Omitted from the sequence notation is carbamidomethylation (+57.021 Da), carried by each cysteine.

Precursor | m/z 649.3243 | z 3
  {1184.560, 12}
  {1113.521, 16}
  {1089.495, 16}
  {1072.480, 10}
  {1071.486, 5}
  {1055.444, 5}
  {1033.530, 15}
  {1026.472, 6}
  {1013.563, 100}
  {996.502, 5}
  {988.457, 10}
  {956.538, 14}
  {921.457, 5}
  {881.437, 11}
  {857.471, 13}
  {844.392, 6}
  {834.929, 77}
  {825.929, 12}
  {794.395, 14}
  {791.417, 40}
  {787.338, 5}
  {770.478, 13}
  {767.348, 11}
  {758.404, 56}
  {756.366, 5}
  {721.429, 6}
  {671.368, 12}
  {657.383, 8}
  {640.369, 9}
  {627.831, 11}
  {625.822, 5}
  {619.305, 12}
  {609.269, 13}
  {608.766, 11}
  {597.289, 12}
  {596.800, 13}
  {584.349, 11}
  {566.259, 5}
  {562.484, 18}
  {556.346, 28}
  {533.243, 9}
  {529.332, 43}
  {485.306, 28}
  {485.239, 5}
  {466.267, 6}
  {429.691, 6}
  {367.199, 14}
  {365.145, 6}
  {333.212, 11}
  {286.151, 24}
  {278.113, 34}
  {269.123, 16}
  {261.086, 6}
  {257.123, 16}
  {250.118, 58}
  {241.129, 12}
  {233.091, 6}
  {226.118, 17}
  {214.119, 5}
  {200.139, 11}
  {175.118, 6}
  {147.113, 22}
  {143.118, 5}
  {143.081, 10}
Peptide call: NYSPRPESGTVSDAPQLK [0.99]
PTMs: none
Calculated monoisotopic mass: 1944.9541 Da
Error: -1.6 ppm
Explained intensity: 42%
Protein's organism: Homo sapiens
Measured neutral mass: 1944.951 Da
Order taken from the database: N1-Y2, P4-E7, S8-T10, P15-L17
Ions assigned:
  {1184.560, 12} = ?
  {1113.521, 16} = ?
  {1089.495, 16} = b10
  {1072.480, 10} = ?
  {1071.486, 5} = b10-H2O
  {1055.444, 5} = ?
  {1033.530, 15} = ?
  {1026.472, 6} = ?
  {1013.563, 100} = ?
  {996.502, 5} = ?
  {988.457, 10} = ?
  {956.538, 14} = ?
  {921.457, 5} = ?
  {881.437, 11} = ?
  {857.471, 13} = y8
  {844.392, 6} = b7
  {834.929, 77} = y16++
  {825.929, 12} = y16-H2O++
  {794.395, 14} = ?
  {791.417, 40} = y15++
  {787.338, 5} = ?
  {770.478, 13} = ?
  {767.348, 11} = ?
  {758.404, 56} = y7
  {756.366, 5} = ?
  {721.429, 6} = ?
  {671.368, 12} = y6
  {657.383, 8} = ?
  {640.369, 9} = ?
  {627.831, 11} = ?
  {625.822, 5} = ?
  {619.305, 12} = ?
  {609.269, 13} = ?
  {608.766, 11} = ?
  {597.289, 12} = ?
  {596.800, 13} = ?
  {584.349, 11} = ?
  {566.259, 5} = ?
  {562.484, 18} = ?
  {556.346, 28} = y5
  {533.243, 9} = ?
  {529.332, 43} = ?
  {485.306, 28} = y4
  {485.239, 5} = ?
  {466.267, 6} = ?
  {429.691, 6} = ?
  {367.199, 14} = ?
  {365.145, 6} = b3
  {333.212, 11} = ?
  {286.151, 24} = ?
  {278.113, 34} = b2
  {269.123, 16} = ?
  {261.086, 6} = b2-NH3
  {257.123, 16} = ?
  {250.118, 58} = a2
  {241.129, 12} = ?
  {233.091, 6} = ?
  {226.118, 17} = PQ internal
  {214.119, 5} = ?
  {200.139, 11} = ?
  {175.118, 6} = ?
  {147.113, 22} = y1
  {143.118, 5} = ?
  {143.081, 10} = ?

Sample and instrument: In terms of species, the sample is from Homo sapiens. Recorded for this sample: strain: NB4; material: cells; medium: RPMI-1640; method: label-free nanoLC-MS/MS, Q Exactive, Top10 HCD. Enzyme: trypsin. The technique used to fragment the peptides was HCD.